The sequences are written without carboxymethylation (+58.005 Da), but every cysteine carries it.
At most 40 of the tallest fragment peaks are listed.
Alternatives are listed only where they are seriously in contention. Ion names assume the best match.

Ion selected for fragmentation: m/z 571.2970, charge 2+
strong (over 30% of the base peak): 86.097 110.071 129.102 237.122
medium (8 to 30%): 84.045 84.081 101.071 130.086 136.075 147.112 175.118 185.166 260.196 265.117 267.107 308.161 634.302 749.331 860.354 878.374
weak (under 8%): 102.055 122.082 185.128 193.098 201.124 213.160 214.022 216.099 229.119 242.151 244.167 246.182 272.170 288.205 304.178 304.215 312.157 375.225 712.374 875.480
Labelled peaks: E-H2O immonium (84.045); K-NH3 immonium (84.081); L/I immonium (86.097); Q immonium (101.071); E immonium (102.055); H immonium (110.071); y1-H2O+ (129.102); y1-NH3+ (130.086); y1+ (147.112); y2+ (246.182); b2+ (267.107); y8+ (875.480)
Sequences that fit:
* HESQLDSVVK (0.90)
Formula: C48H80N14O18 | Monoisotopic mass: 1140.5775 Da | Intensity explained: 43% | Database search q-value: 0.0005 | Protein: Receptor expression-enhancing protein (REEP5, A0A8I3WKY2) | Residues: 148-157 | Taxon: Callithrix jacchus | Neutral mass: 1140.579 Da | Order taken from the database: H1-E2, S3-V8

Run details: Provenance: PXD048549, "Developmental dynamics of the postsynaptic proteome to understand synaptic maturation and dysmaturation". Organisms in this study: Callithrix jacchus and Mus musculus. Sample details: health: normal; time: adult; extract: postsynaptic density fraction. The digest was prepared with trypsin. The measurements used Q Exactive HF-X as the mass spectrometer and HCD for fragmentation.